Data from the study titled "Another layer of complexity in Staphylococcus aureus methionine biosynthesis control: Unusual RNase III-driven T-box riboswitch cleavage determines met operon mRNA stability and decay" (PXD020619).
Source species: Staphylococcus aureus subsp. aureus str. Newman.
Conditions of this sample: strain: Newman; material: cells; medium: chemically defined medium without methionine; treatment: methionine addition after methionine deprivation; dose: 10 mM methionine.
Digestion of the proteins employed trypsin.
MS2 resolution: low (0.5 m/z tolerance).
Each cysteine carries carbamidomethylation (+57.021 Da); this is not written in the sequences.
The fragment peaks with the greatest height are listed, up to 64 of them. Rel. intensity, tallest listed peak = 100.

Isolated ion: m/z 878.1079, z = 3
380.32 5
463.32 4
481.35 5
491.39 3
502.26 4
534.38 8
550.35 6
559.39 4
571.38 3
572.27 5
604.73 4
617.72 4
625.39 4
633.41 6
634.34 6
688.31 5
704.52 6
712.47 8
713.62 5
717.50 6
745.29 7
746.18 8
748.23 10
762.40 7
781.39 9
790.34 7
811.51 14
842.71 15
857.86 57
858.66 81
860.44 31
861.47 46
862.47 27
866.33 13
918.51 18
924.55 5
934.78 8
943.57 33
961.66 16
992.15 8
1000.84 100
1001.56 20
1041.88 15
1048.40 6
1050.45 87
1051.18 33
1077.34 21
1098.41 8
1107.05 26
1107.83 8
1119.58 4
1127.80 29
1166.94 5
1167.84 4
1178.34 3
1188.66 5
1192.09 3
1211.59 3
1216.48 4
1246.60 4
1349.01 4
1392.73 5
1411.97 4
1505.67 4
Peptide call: AADYLVDIGPGAGEHGGQIVSSGTPQK[Label:13C(6)15N(2)], confident, 99%
Mods: a heavy SILAC label on K27
Precursor error: -0.1 ppm
Matched intensity: 47%
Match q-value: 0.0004
Explained peaks: y3 at 380.32 | y4 at 481.35 | b5 at 534.38 | y6 at 625.39 | b6 at 633.41 | y7 at 712.47 | b16²⁺ at 762.40 | y16²⁺ at 781.39 | y8 at 811.51 | y18²⁺ at 857.86 | b8 at 861.47 | b8 M+1 at 862.47 | b9 at 918.51 | y9 at 924.55 | y21²⁺ at 1000.84 | y22²⁺ at 1050.45 | y23²⁺ at 1107.05